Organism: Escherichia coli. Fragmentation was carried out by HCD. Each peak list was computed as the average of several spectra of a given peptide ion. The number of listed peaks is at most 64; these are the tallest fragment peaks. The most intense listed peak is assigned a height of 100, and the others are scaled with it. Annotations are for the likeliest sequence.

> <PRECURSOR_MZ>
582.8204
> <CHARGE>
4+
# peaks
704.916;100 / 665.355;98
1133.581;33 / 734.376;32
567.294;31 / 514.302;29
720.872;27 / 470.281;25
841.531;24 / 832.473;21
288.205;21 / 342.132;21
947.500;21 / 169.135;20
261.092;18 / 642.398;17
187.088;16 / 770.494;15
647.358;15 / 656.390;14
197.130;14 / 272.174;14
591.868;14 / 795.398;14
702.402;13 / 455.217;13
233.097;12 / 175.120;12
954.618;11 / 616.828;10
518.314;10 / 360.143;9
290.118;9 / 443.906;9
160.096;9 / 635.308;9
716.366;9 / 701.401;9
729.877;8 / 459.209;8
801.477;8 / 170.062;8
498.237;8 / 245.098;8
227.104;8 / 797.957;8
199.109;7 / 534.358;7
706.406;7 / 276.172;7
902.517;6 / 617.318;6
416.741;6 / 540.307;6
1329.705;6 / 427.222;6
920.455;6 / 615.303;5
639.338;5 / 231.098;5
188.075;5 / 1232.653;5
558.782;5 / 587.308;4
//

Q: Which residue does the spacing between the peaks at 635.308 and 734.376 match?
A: The match is valine (V): gap 99.068, residue mass 99.068.

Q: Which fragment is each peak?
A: 175.120: y1; 199.109: int PE-CO; 227.104: int PE; 231.098: int TE; 276.172: b2; 288.205: y2; 342.132: int PED; 360.143: int TEE; 455.217: int PEDL; 459.209: int TEEV; 470.281: y12³⁺; 514.302: y4; 534.358: y9²⁺; 591.868: y10²⁺; 635.308: b5; 639.338: int PEDLLA; 642.398: y5; 656.390: y11²⁺; 704.916: y12²⁺; 716.366: b6-H2O; 734.376: b6; 770.494: y6; 797.957: y13²⁺; 841.531: y7; 920.455: b7; 954.618: y8

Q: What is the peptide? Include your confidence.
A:
- FKTEEVWPEDLLAKKPELR	very strong

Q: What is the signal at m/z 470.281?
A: For m/z 470.281, the assignment is y12³⁺: the last 12 residues (PEDLLAKKPELR), charge 3+.

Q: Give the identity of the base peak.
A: You are looking at y12²⁺ at m/z 704.916, which corresponds to the last 12 residues (PEDLLAKKPELR), charge 2+.

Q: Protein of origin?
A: Periplasmic nitrate reductase (napA, P33937), residues 569 to 587.